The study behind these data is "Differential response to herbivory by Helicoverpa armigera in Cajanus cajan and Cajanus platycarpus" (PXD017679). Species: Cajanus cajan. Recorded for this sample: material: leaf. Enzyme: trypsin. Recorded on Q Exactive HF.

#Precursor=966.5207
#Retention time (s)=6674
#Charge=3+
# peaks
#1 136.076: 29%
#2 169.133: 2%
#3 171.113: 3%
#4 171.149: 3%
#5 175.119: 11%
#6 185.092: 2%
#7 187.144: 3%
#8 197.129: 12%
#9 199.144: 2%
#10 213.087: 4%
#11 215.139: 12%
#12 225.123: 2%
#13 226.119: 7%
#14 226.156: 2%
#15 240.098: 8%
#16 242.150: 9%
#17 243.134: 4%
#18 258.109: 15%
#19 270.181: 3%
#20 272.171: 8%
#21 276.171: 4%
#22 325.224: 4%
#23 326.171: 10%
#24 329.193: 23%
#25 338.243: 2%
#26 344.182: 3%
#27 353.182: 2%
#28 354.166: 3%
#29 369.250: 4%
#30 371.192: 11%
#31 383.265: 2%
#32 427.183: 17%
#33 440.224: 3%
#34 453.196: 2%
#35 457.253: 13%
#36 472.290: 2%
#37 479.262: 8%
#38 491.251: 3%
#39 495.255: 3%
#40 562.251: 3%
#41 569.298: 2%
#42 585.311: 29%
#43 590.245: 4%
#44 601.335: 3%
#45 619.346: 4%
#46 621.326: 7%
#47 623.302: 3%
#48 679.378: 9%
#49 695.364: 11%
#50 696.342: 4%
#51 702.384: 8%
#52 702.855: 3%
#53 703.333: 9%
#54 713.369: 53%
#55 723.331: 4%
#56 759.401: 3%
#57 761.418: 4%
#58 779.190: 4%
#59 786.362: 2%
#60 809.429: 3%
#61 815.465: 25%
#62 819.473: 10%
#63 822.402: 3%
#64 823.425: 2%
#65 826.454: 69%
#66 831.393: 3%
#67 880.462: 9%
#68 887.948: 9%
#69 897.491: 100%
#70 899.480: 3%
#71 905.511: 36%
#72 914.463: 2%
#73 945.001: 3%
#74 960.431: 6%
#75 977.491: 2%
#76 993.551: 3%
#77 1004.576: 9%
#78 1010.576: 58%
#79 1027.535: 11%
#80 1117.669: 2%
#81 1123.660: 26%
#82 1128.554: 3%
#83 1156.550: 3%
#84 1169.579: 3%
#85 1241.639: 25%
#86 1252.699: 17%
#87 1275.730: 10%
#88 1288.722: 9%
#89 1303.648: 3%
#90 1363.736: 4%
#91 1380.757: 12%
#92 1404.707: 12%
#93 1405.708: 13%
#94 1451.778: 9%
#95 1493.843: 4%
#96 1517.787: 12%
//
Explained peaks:
imm. Y: 136.076
y1+: 175.119
internal-PD-CO: 185.092
a2+: 187.144
b2-H2O+: 197.129
internal-PD: 213.087
b2+: 215.139
internal-EL-H2O: 225.123
internal-KP: 226.156
internal-QE-H2O: 240.098
internal-LQ: 242.150
internal-EL: 243.134
internal-QE: 258.109
y2+: 272.171
internal-FK: 276.171
internal-KPV: 325.224
b3-H2O+: 326.171
y3+: 329.193
b3+: 344.182
internal-LQE-H2O: 353.182
internal-LQE: 371.192
internal-PDVD: 427.183
y4-NH3+: 440.224
y4+: 457.253
internal-FKPV: 472.290
b4+: 491.251
y5+: 585.311
internal-PDVDY: 590.245
b5-H2O+: 601.335
b5+: 619.346
b11++: 621.326
internal-PVPDVD: 623.302
y6-NH3+: 696.342
b12++: 702.855
internal-PDVDYL: 703.333
y6+: 713.369
b13++: 759.401
y7-NH3+: 809.429
b7+: 815.465
b14++: 823.425
y7+: 826.454
y8-NH3+: 880.462
b15++: 887.948
y8+: 897.491
y9-NH3+: 993.551
y9+: 1010.576
y10+: 1123.660
b11+: 1241.639
y11+: 1252.699
y12-NH3+: 1363.736
y12+: 1380.757
b12+: 1404.707
b12+ iso1: 1405.708
y13+: 1493.843
b13+: 1517.787
Interpretation: ITEFKPVPDVDYLQELLAIQQQGPR
Conf.: near certain
Modifications: none; Chemical formula: C132H209N33O40; Calculated monoisotopic mass: 2896.5335 Da; Error: +2.3 ppm; Backbone bonds with an ion: 19 of 24; Residues the ladder does not order: I1-T2, P6-V7, P8-D11